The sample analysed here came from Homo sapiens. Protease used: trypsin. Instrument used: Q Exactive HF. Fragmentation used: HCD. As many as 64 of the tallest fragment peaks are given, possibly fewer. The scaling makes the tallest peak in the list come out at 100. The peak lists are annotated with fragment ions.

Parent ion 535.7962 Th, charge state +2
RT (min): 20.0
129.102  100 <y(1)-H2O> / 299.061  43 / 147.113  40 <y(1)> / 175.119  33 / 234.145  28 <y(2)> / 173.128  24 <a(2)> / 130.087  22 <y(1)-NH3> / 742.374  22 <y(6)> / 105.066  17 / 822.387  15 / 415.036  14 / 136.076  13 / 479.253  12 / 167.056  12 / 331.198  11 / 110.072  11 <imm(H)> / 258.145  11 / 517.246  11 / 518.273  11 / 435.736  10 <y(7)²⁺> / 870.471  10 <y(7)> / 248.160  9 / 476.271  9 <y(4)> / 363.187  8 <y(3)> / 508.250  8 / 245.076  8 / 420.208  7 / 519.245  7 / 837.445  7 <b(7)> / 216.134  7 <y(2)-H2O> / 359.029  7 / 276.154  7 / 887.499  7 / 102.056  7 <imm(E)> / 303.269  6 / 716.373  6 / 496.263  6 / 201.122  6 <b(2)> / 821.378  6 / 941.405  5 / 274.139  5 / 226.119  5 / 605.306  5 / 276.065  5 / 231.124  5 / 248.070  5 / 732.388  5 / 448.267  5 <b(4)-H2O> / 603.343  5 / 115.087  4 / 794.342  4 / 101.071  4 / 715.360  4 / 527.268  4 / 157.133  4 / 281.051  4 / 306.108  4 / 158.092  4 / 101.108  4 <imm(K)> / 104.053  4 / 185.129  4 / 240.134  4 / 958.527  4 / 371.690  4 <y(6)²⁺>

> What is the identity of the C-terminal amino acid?
Lysine, symbol K.

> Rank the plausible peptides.
SLKHELESK
Probability correct: 99%

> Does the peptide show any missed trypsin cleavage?
The count is 1, after K3.

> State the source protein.
BTB/POZ domain-containing protein 8 (BTBD8, Q5XKL5), residues 1037 to 1045.

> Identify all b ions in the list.
b2 and b7.